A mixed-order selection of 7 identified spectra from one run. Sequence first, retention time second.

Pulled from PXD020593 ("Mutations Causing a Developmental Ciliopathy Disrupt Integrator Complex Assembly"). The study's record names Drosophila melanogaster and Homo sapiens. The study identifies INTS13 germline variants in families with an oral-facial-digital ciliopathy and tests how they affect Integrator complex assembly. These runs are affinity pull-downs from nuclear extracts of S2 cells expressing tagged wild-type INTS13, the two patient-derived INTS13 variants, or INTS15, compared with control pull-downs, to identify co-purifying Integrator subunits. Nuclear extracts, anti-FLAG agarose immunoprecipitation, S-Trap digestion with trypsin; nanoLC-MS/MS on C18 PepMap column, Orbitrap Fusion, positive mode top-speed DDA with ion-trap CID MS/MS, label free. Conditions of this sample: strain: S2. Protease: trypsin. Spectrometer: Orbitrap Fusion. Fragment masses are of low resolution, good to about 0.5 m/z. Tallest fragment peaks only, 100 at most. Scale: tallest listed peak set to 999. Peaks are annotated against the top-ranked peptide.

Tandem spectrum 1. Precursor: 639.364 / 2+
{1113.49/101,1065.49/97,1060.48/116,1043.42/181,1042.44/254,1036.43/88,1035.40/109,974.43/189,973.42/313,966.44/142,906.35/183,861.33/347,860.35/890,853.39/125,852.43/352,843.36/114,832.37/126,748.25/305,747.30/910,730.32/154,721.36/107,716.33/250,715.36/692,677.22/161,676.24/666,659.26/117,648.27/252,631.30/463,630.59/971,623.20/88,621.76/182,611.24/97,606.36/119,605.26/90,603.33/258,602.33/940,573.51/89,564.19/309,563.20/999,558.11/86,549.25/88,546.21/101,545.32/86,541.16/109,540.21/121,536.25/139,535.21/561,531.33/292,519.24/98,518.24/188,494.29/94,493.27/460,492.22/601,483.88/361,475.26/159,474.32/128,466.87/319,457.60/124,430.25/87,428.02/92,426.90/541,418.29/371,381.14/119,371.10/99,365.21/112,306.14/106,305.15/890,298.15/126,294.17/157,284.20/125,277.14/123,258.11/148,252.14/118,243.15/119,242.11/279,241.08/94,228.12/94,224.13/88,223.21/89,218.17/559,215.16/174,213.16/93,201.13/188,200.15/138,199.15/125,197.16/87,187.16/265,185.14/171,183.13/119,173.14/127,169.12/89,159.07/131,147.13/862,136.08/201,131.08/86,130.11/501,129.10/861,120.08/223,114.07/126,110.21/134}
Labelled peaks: {"y(1)-H2O": 129.10, "y(1)": 147.13, "b(2)": 199.15, "y(2)": 218.17, "b(3)-H2O": 294.17, "y(3)": 305.15, "y(4)": 418.29, "y(8) 2+": 426.90, "y(9) 2+": 483.88, "y(5)": 531.33, "a(5)": 535.21, "b(5)-NH3": 546.21, "b(5)": 563.20, "b(5) 13C": 564.19, "y(6)": 602.33, "y(6) 13C": 603.33, "precursor-H2O 2+": 630.59, "precursor-NH3 2+": 631.30, "b(6)-NH3": 659.26, "b(6)": 676.24, "b(6) 13C": 677.22, "y(7)": 715.36, "y(7) 13C": 716.33, "b(7)-NH3": 730.32, "b(7)": 747.30, "b(7) 13C": 748.25, "b(8)-NH3": 843.36, "y(8)": 852.43, "y(8) 13C": 853.39, "b(8)": 860.35, "b(8) 13C": 861.33, "y(9)": 966.44, "b(9)": 973.42, "b(9) 13C": 974.43, "b(10)": 1060.48}
Putative peptide: [Gln->pyro-Glu]-QSINHIALLSAK (very strong)
Elution time: 23.8 minutes

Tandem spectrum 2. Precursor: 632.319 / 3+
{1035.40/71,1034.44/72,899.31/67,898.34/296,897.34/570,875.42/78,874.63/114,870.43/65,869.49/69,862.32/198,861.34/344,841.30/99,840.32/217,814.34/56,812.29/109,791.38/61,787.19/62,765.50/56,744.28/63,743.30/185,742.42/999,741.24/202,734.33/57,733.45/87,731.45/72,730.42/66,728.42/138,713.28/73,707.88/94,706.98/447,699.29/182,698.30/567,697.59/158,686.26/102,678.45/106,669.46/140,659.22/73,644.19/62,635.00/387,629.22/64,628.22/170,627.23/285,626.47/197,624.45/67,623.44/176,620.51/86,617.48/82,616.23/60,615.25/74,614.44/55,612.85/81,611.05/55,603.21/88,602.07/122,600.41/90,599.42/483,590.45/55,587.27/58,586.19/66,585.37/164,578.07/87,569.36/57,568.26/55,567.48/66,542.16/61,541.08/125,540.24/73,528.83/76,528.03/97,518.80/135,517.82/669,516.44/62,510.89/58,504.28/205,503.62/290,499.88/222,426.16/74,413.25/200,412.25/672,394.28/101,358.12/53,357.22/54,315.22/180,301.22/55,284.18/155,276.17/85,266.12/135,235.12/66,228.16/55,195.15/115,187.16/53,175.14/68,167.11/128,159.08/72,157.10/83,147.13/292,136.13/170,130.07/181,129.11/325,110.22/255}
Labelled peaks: {"a(1) or y(1)-H2O": 129.11, "Imm-Y": 136.13, "y(1) or b(3)-H2O 2+": 147.13, "y(3)": 315.22, "y(4)": 412.25, "y(4) 13C": 413.25, "b(4)": 426.16, "y(10) 2+": 499.88, "b(10) 2+": 517.82, "y(6)": 540.24, "b(5)": 541.08, "b(11) 2+": 599.42, "y(7)": 627.23, "b(12) 2+": 635.00, "b(13) 2+": 678.45, "y(8)": 698.30, "y(8) 13C": 699.29, "b(14) 2+": 706.98, "a(7)": 713.28, "b(15)-H2O 2+": 733.45, "b(7)": 741.24, "b(15) 2+": 742.42, "a(8) or y(17)-H2O 2+": 812.29, "b(8)": 840.32, "b(8) 13C": 841.30, "y(9)": 861.34, "y(9) 13C": 862.32, "b(9)": 897.34, "b(9) 13C": 898.34, "b(10)": 1034.44}
Putative peptide: RPGDDSLVGHYASGAPPAK (very strong)
Elution time: 14.5 minutes

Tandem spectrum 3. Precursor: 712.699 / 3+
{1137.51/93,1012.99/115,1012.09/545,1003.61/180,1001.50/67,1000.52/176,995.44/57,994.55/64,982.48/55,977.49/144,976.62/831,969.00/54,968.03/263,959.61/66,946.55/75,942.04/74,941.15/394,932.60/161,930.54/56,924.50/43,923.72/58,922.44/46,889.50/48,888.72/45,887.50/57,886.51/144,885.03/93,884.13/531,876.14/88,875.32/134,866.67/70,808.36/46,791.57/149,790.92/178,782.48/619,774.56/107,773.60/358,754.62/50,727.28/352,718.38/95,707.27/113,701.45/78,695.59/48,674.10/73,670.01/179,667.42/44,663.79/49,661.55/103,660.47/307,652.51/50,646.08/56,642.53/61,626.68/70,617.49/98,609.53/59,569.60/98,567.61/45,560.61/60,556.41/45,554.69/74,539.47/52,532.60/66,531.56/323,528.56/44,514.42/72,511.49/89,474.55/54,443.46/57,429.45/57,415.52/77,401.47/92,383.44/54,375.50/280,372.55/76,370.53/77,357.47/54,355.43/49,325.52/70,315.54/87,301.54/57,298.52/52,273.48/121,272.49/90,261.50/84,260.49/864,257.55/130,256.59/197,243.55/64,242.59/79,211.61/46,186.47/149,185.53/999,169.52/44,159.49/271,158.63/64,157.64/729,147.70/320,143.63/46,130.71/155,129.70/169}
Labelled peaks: {"Imm-W": 159.49, "b(2)": 185.53, "b(3)": 256.59, "y(2)": 260.49, "y(3)-H2O": 357.47, "b(4)": 370.53, "y(3)": 375.50, "y(4)": 474.55, "y(5)": 531.56, "y(5) 13C": 532.60, "b(5)-NH3": 539.47, "b(5)": 556.41, "y(6)-H2O": 642.53, "y(6)": 660.47, "y(6) 13C": 661.55, "y(12) 2+": 670.01, "y(13) 2+": 727.28, "y(7)": 773.60, "y(7) 13C": 774.56, "y(15)-H2O 2+": 875.32, "y(15) 2+": 884.13, "y(16) 2+": 941.15, "y(17) 2+": 976.62, "y(18) 2+": 1012.09}
Putative peptide: IAANWQNSNHNLLEGVDIK (very strong)
Elution time: 23.6 minutes

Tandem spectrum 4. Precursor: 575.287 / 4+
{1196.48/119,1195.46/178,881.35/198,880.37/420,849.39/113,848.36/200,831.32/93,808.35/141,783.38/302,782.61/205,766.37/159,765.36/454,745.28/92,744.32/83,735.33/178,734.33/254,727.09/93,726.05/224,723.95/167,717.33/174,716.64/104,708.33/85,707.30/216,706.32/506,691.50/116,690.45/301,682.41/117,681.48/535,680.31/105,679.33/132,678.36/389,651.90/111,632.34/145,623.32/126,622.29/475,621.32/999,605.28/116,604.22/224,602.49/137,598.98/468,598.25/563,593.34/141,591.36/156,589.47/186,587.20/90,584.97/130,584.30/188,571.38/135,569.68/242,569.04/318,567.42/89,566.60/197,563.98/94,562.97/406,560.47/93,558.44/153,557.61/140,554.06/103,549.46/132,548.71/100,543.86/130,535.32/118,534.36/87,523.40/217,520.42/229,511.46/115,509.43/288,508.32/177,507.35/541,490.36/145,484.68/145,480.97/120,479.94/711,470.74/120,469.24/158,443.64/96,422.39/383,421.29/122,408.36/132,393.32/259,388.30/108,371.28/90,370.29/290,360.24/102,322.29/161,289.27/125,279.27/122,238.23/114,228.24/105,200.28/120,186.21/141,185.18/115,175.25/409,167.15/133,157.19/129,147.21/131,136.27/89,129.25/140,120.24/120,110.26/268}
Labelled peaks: {"Imm-H": 110.26, "Imm-F": 120.24, "a(2)": 147.21, "b(2)-H2O or y(1)-H2O": 157.19, "y(1)": 175.25, "b(3)": 289.27, "y(2)": 322.29, "b(4)": 388.30, "y(3)": 393.32, "y(4)-NH3": 490.36, "y(4)": 507.35, "y(4) 13C": 508.32, "b(10) 2+": 534.36, "b(11) 2+": 562.97, "b(12) 2+ or b(18) 3+": 598.25, "y(5)": 621.32, "y(5) 13C": 622.29, "b(14)-H2O 2+": 681.48, "b(14) 2+": 690.45, "b(15) 2+": 726.05, "y(6)": 734.33, "b(7)": 782.61, "y(7)": 848.36, "y(7) 13C": 849.39}
Putative peptide: SSNVKEHGEVGAPSANLNNAFR (very strong)
Elution time: 15.2 minutes

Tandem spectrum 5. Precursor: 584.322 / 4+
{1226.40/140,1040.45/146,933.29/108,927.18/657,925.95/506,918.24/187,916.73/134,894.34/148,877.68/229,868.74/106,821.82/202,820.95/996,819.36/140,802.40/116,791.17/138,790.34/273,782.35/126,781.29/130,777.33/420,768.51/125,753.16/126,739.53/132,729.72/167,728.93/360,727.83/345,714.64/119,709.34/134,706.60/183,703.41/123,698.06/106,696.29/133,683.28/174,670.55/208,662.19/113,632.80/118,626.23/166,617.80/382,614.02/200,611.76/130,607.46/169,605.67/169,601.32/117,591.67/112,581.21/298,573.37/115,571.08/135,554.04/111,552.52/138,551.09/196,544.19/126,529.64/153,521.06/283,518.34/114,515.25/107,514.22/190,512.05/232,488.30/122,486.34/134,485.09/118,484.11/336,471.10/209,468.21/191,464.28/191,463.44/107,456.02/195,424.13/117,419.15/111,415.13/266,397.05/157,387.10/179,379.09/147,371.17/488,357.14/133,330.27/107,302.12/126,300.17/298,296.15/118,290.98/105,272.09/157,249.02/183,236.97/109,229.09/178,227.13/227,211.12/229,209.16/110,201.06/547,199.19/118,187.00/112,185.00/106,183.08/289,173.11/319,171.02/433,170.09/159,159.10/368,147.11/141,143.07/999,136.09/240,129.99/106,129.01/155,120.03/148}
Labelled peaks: {"y(1)-H2O": 129.01, "Imm-Y": 136.09, "a(2)": 143.07, "y(1)": 147.11, "Imm-W": 159.10, "b(2)": 171.02, "y(2)-NH3": 229.09, "a(3)": 272.09, "b(3)": 300.17, "b(4)": 371.17, "b(5)": 484.11, "b(5) 13C": 485.09, "y(4)": 514.22, "b(6)": 581.21, "y(15) 3+": 617.80, "y(10) 2+": 670.55, "y(11) 2+": 727.83, "y(12) 2+": 777.33, "b(8)": 781.29, "y(6)": 790.34, "y(6) 13C": 791.17, "y(13) 2+": 820.95, "y(14) 2+": 877.68, "y(15) 2+": 925.95, "y(7)": 927.18, "y(8)": 1040.45, "y(9)": 1226.40}
Putative peptide: GLEAIPLSVDLWIHYLMHVK (very strong)
Elution time: 40.3 minutes

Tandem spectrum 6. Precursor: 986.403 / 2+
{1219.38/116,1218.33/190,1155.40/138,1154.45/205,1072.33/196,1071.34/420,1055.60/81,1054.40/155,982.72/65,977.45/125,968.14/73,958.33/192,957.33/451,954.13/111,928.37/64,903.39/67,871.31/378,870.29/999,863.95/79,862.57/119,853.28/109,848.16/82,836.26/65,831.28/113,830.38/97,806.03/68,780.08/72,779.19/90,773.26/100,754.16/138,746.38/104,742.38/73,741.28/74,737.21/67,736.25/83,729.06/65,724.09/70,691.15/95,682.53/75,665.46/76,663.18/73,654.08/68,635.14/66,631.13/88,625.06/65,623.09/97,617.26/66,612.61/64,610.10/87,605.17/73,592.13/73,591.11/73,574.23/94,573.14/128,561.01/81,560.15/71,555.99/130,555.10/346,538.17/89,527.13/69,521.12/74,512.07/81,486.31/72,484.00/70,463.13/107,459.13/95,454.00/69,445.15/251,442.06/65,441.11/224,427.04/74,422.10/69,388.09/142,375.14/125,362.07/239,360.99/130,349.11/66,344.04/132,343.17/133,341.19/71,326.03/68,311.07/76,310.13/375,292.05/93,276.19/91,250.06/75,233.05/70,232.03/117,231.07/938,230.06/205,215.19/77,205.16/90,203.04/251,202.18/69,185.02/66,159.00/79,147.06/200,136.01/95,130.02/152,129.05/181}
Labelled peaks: {"y(1)-H2O": 129.05, "Imm-Y": 136.01, "y(1)": 147.06, "a(2)": 203.04, "b(2)": 231.07, "y(2)-H2O": 292.05, "y(2)": 310.13, "b(3)": 362.07, "y(3)": 441.11, "y(3) 13C": 442.06, "b(4)-H2O": 445.15, "b(4)": 463.13, "y(4)-NH3": 538.17, "y(4)": 555.10, "y(4) 13C": 555.99, "b(5)-H2O": 573.14, "b(5)": 591.11, "y(11) 2+": 691.15, "b(6)-H2O": 736.25, "b(6)": 754.16, "y(6)": 773.26, "y(7)-NH3": 853.28, "y(7)": 870.29, "y(7) 13C": 871.31, "y(8)": 957.33, "y(8) 13C": 958.33, "precursor-H2O 2+": 977.45, "y(9)": 1071.34, "y(9) 13C": 1072.33, "y(10)": 1218.33, "y(10) 13C": 1219.38}
Putative peptide: TEMTQYM[Oxidation]NSPSMNMYK (very strong)
Elution time: 19.4 minutes

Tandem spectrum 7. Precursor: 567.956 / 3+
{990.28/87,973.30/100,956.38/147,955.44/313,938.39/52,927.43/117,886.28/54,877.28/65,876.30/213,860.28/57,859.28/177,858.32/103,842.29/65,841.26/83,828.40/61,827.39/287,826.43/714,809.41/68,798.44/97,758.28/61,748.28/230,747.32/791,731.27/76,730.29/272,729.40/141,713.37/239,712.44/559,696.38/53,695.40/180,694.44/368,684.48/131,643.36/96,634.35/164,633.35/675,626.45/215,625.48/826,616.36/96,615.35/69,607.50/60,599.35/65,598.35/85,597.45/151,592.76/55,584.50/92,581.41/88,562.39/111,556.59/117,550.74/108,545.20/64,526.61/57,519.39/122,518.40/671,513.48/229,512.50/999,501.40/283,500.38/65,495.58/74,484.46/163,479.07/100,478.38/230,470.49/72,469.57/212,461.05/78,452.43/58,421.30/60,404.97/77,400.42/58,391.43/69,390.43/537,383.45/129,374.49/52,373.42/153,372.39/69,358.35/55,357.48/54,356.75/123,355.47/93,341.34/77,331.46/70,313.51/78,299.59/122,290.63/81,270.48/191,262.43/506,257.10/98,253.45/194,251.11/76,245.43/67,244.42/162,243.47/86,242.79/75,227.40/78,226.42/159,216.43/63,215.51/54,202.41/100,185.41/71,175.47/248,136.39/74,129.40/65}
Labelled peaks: {"y(2)": 262.43, "b(6) 2+": 356.75, "b(3)": 383.45, "y(3)": 390.43, "y(3) 13C": 391.43, "b(8)-H2O 2+": 469.57, "b(8) 2+": 478.38, "y(4)-H2O": 500.38, "y(4)-NH3": 501.40, "b(4)": 512.50, "b(4) 13C": 513.48, "y(4)": 518.40, "y(4) 13C": 519.39, "precursor-H2O 3+": 562.39, "b(5)-H2O": 607.50, "y(5)-H2O": 615.35, "y(5)-NH3": 616.36, "b(5)": 625.48, "b(5) 13C": 626.45, "y(5)": 633.35, "y(5) 13C": 634.35, "b(6)-H2O": 694.44, "b(6)-H2O 13C": 695.40, "b(6)": 712.44, "b(6) 13C": 713.37, "y(6)-H2O": 729.40, "y(6)": 747.32, "y(6) 13C": 748.28, "b(7)": 826.43, "b(7) 13C": 827.39, "y(7)": 876.30, "y(7) 13C": 877.28, "b(8)": 955.44, "b(8) 13C": 956.38}
Putative peptide: IRIELSNENDQQSR (very strong)
Elution time: 15.1 minutes